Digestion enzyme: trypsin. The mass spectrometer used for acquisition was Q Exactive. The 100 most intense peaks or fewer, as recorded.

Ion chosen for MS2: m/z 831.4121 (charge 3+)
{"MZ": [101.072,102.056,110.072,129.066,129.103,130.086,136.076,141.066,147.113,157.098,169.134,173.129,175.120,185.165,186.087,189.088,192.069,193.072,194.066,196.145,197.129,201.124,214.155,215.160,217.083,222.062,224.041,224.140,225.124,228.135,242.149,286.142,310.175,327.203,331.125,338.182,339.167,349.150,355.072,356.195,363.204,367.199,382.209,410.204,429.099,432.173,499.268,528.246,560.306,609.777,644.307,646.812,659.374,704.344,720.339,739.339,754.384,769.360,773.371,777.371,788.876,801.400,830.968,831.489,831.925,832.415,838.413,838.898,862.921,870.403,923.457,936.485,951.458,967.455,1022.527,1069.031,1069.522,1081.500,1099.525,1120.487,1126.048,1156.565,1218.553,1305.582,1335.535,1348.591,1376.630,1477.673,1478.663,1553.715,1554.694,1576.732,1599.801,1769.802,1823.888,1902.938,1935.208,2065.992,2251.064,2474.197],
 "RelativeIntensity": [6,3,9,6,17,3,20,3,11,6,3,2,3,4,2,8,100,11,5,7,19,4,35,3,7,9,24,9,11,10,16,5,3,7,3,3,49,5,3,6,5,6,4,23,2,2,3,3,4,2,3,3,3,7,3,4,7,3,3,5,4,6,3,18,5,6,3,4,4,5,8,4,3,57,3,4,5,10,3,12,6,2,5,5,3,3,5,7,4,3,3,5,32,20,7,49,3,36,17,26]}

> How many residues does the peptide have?
23 residues.

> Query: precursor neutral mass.
Take the m/z, subtract 1.00728, multiply what remains by 3, and you get 2491.214 Da.

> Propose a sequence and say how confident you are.
QLNAYGGIVVTASHNPPEYNGYK
Probability correct: 99%

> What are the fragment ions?
  101.072 a1
  102.056 Imm-E
  110.072 Imm-H
  129.103 y1-H2O
  130.086 y1-NH3
  136.076 Imm-Y
  147.113 y1
  173.129 internal VT-CO
  186.087 internal NA
  201.124 internal VT
  214.155 a2
  215.160 a2 iso1
  224.140 b2-H2O
  225.124 b2-NH3
  228.135 internal LN
  242.149 b2
  310.175 y2
  327.203 internal GGIV
  338.182 b3-H2O
  339.167 b3-NH3
  349.150 internal NAY
  356.195 b3
  367.199 y3
  410.204 b4-NH3
  609.777 y10^2
  644.307 y5
  704.344 b7
  739.339 y13^2
  754.384 b15-H2O^2
  788.876 y14^2
  838.413 y15^2
  870.403 y7
  923.457 y17^2
  967.455 y8
  1069.031 y20^2
  1081.500 y9
  1126.048 y21^2
  1218.553 y10
  1305.582 y11
  1376.630 y12
  1477.673 y13
  1576.732 y14
  1902.938 y18
  2065.992 y19
  2251.064 y21

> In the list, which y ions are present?
y1, y2, y3, y5, y7, y8, y9, y10, y11, y12, y13, y14, y15, y17, y18, y19, y20 and y21.

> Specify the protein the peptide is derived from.
Phosphoglucomutase (pgcA, P18159), residues 134 to 156.

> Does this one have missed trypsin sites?
None.